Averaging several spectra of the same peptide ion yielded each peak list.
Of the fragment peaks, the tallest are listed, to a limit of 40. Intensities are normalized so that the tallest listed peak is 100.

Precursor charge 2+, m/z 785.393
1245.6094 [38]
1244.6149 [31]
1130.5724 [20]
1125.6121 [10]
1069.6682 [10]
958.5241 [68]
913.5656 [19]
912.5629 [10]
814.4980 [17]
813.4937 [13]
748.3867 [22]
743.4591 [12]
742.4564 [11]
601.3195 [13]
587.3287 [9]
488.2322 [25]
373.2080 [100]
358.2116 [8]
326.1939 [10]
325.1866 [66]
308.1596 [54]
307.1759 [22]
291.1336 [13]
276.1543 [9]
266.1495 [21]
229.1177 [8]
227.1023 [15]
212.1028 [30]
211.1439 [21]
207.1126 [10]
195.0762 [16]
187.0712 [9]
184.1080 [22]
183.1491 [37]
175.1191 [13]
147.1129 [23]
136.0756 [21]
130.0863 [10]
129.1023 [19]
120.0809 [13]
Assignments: 147.1129 -> y1, 276.1543 -> y2, 373.2080 -> y3, 488.2322 -> y4, 601.3195 -> y5, 748.3867 -> y6, 958.5241 -> y8, 1130.5724 -> y10, 1245.6094 -> y11, 212.1028 -> b2, 325.1866 -> b3, 129.1023 -> y1-H2O, 130.0863 -> y1-NH3, 195.0762 -> b2-NH3, 307.1759 -> b3-H2O, 308.1596 -> b3-NH3, 184.1080 -> a2, 183.1491 -> int PI-CO, 211.1439 -> int PI, 227.1023 -> int PE, 229.1177 -> int IN[+0.9840], 358.2116 -> int PIF, 120.0809 -> imm. F, 326.1939 -> b3 isotope
Proposed sequence: NPIN[+0.9840]GDPIFLDPEK (firm, 99%)
Modifications: deamidation on N4 | Monoisotopic mass: 1568.7722 Da | Backbone bonds with an ion: 10 of 13

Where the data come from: Source organism: Escherichia coli. Which fragmentation method? HCD.